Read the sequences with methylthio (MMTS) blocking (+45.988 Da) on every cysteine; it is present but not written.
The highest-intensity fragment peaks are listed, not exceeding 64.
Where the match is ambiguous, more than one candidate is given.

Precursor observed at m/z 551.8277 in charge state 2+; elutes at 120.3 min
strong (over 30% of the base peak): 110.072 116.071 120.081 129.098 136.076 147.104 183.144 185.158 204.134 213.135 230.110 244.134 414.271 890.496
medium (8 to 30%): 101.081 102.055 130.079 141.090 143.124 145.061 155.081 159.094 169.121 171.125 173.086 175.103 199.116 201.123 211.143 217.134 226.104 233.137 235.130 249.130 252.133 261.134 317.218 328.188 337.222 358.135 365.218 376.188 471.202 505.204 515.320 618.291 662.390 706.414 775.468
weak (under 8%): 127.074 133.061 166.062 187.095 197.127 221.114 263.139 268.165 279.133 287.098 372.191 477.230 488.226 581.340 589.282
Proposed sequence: VLDLFTPIGK
How sure: 99%
Precursor mass error: -2.3 ppm
Bonds covered: 7 of 9
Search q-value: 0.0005
Measured neutral mass: 1101.641 Da
Residues the ladder does not order: V1-L2, G9-K10
Ions assigned:
120.081,imm. F
204.134,y(2)
268.165,int(PIG)
317.218,y(3)
328.188,b(3)
376.188,int(DLF)
414.271,y(4)
515.320,y(5)
662.390,y(6)
775.468,y(7)
890.496,y(8)

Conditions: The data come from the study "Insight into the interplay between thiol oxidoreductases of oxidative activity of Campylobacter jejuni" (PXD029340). Organism(s): Campylobacter jejuni subsp. jejuni 81116. Experimental condition: strain: 81116; genome: CP000814; material: cells; extract: periplasmic proteins (osmotic shock, TCA precipitation); medium: BHI with 5% fetal bovine serum; time: 16-18 h; setting: microaerobic, 37 °C. Digested with trypsin. The instrument in this experiment was Q Exactive.